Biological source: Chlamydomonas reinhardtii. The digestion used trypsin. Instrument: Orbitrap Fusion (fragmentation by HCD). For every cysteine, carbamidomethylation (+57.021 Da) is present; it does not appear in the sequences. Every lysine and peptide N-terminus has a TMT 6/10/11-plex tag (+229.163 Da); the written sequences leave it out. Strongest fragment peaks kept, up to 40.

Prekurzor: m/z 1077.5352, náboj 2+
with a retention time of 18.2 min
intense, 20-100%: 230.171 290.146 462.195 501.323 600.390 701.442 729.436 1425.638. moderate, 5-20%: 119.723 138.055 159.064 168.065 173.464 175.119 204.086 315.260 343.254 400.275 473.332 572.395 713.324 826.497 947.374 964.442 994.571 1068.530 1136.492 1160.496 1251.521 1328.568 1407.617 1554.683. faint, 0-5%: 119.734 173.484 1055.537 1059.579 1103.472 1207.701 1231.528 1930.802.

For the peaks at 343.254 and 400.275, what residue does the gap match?
Spacing 57.021 -> glycine (G), residue mass 57.021.

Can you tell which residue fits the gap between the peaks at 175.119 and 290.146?
Gap 115.027: aspartate (D), residue mass 115.027.

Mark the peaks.
y1 (175.12), tag ion (230.17), y2 (290.15), a1 (315.26), b1 (343.25), b2 (400.28), y4 (462.20), a3 (473.33), b3 (501.32), a4 (572.40), b4 (600.39), a5 (701.44), y17++ (713.32), b5 (729.44), b6 (826.50), y11 (947.37), b8 (994.57), precursor-H2O++ (1068.53), y13 (1103.47), y14 (1160.50), b11 (1207.70), y15 (1231.53), y16 (1328.57), y17-H2O (1407.62), y17 (1425.64), y18 (1554.68)

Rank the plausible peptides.
LGTVEPPAGGVGGGAAGDGDDR - secure, 99%

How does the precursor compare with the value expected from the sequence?
The deviation from the calculated m/z of 1077.5349 is +0.3 ppm.

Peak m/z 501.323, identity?
That peak, m/z 501.323, is b3: the first 3 residues (LGT), charge 1+.